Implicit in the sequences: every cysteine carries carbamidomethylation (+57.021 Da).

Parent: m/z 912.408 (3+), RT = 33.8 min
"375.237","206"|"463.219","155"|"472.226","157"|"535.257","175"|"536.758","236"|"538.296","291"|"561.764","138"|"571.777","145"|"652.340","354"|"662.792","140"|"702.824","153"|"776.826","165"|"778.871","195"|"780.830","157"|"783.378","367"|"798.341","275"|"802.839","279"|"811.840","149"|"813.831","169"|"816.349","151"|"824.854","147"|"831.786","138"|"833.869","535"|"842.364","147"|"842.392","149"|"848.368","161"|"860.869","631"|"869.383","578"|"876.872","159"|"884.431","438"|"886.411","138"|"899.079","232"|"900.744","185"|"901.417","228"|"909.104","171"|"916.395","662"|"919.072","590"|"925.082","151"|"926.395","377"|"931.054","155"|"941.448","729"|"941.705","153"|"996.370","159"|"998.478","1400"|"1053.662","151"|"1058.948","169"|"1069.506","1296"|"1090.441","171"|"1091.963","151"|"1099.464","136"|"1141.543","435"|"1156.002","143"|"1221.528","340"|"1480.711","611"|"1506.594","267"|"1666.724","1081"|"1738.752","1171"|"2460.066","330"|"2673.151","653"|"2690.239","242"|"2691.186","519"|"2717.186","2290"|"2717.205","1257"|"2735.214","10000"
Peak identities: 375.237 [y3] | 538.296 [y4] | 652.340 [y5] | 783.378 [y6] | 884.431 [y7] | 941.448 [y8] | 998.478 [y9] | 1069.506 [y10] | 535.257 [y10++] | 1480.711 [y15] | 1666.724 [b17] | 2460.066 [b25] | 561.764 [y11-H2O++] | 2735.214 [precursor]
Sequences that fit:
- VDVNQGTTDVDSPTAAAAGGTMNYVTR + an aluminium ion in place of three protons (+23.958 Da) (site open) (prob. 0.40)
Measured neutral mass: 2734.202 Da

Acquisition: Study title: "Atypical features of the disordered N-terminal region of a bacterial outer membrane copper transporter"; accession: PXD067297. Derived from Caulobacter vibrioides NA1000. Sample conditions: strain: NA1000; medium: PYE. Proteins were subjected to digestion with trypsin. Acquisition instrument: timsTOF Pro.